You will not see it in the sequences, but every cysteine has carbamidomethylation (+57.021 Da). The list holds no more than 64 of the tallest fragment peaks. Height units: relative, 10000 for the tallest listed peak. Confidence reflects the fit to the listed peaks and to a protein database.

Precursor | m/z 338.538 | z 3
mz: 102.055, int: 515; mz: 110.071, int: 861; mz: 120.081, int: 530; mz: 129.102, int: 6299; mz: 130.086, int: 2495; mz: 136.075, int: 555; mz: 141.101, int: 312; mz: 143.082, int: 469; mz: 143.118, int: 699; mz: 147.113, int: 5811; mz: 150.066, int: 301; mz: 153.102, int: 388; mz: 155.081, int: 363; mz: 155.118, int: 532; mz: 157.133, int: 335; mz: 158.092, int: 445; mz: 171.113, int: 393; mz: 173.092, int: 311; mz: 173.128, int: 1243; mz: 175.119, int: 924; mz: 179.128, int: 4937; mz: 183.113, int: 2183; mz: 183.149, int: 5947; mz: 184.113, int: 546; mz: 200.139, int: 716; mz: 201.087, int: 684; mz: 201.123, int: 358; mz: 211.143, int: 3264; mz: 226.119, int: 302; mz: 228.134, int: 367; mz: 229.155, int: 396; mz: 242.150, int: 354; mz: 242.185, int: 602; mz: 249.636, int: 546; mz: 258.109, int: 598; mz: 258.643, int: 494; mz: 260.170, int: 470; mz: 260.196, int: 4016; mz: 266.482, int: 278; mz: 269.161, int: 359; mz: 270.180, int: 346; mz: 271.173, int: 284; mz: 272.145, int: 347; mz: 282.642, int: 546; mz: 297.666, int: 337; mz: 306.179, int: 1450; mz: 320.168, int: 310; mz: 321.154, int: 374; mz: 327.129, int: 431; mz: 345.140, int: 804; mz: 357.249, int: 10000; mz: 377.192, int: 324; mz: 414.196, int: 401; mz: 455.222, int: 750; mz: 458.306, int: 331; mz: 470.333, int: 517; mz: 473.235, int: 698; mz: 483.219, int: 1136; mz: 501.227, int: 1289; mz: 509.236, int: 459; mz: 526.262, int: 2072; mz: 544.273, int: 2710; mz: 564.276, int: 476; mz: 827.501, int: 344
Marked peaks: y1 +K (147.113), y2 +L (260.196), y3 +P (357.249), y3++ (179.128), y4 +L (470.333), b2 +AK (200.139), b3 +A (271.173), b6 +EGS (544.273), y1-H2O (129.102), y1-NH3 (130.086), y2-H2O (242.185), y5-H2O++ (270.180), b2-NH3 (183.113), b6-H2O (526.262), internal AE-CO (173.092), internal SL-CO (173.128), internal LP-CO (183.149), internal AE (201.087), internal SL (201.123), internal LP (211.143), internal AEG (258.109), internal AEGS (345.140), imm(E) (102.055)
Top candidate: AKAEGSLPLK
ID confidence: confident
Mods: none
Chemical formula: C45H80N12O14
Monoisotopic mass: 1012.5917 Da
Intensity explained: 73%
Cleavages seen: 6 of 9
Taxon: Marchantia polymorpha
Measured neutral mass: 1012.592 Da

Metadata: The sample derives from Marchantia polymorpha. Sample details: run type: fraction series; material: thallus with rhizoids; pooled conditions: Tak-1, Tak-2, Mpfer-1, Mpmri-1; extract: strong cation exchange fractionation; fraction: SCX fraction 8. The peptides come from proteins digested with trypsin. Tandem mass spectra were obtained on Q Exactive Plus by means of HCD fragmentation.